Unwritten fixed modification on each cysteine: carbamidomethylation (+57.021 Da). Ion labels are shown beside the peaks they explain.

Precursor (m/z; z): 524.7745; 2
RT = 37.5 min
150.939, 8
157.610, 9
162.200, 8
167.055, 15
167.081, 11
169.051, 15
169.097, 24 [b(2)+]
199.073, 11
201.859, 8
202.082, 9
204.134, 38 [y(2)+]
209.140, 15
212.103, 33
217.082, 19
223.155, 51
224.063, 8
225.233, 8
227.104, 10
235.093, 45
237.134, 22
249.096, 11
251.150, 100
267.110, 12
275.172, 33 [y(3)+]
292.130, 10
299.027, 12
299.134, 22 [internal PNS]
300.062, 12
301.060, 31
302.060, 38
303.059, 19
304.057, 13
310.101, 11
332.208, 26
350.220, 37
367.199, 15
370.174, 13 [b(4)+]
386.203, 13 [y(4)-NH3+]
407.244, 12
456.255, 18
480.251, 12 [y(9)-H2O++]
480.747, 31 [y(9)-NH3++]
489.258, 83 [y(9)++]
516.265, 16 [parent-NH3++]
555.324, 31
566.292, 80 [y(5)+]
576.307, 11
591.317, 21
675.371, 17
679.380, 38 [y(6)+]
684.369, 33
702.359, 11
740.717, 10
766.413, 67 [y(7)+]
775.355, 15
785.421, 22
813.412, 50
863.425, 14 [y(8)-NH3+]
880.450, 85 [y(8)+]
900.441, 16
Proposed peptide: APNSIYQAGK
Confidence: high, 99%
Mods: none | Molecular formula: C46H73N13O15 | Error: -0.4 ppm | Explained intensity: 38% | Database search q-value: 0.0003 | Source protein: Probable DNA ligase (lig, O67398) | Protein positions: 406-415 | Order not shown by the fragments: Y6-Q7, G9-K10

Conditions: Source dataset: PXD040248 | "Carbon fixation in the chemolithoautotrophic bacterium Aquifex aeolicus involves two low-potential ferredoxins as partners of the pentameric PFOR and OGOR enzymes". Biological source: Aquifex aeolicus. Conditions of this sample: strain: VF5; material: cells; medium: SME mineral medium with thiosulfate under H2/CO2; time: late exponential phase; extract: total protein extract (5% SDS), S-Trap digestion. Peptides were produced with trypsin as the protease. Tandem mass spectra were obtained on Q Exactive by means of HCD fragmentation.